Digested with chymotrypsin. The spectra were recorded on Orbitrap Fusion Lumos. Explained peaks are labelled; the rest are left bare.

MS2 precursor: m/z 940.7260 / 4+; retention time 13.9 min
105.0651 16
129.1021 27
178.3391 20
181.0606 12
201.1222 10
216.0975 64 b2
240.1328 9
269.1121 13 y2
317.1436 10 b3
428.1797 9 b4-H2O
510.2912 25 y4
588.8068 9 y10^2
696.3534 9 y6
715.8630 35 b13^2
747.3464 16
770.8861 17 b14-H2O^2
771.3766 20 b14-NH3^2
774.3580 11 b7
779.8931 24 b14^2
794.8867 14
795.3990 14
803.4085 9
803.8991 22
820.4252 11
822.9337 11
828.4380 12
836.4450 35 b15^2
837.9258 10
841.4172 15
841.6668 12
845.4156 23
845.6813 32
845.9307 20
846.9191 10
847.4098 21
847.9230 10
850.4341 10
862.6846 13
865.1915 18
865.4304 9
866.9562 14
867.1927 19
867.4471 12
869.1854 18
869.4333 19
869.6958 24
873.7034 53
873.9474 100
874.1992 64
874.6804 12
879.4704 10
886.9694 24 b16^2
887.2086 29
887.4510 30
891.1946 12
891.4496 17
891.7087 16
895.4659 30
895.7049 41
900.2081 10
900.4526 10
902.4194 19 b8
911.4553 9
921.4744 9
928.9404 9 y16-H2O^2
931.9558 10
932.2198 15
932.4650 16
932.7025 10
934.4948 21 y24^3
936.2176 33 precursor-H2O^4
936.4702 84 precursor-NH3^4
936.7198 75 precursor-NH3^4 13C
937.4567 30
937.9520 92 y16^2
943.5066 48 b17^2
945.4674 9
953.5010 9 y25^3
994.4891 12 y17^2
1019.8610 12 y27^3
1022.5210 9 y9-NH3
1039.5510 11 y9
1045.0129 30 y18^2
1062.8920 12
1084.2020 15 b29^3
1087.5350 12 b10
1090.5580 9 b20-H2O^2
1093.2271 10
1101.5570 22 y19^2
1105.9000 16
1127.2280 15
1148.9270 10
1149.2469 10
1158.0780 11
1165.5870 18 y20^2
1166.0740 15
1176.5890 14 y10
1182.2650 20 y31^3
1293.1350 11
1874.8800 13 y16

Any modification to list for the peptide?
Yes, the peptide bears deamidation on N29.

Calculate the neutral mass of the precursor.
3758.875 Da, from (m/z − 1.00728) × 4.

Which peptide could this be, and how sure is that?
SQTEEKAQGKSQKQITIPSQEQEHSQKAN[+0.9840]KISY
Conf.: strong

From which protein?
Semenogelin-1 (SEMG1, P04279), residues 316 to 348.

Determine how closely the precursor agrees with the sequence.
Expected m/z 940.7251; deviation +1.0 ppm.

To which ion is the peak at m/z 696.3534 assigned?
At m/z 696.3534 the ion is y6, which denotes the last 6 residues (ANKISY), charge 1+.

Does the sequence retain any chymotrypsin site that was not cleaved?
Zero.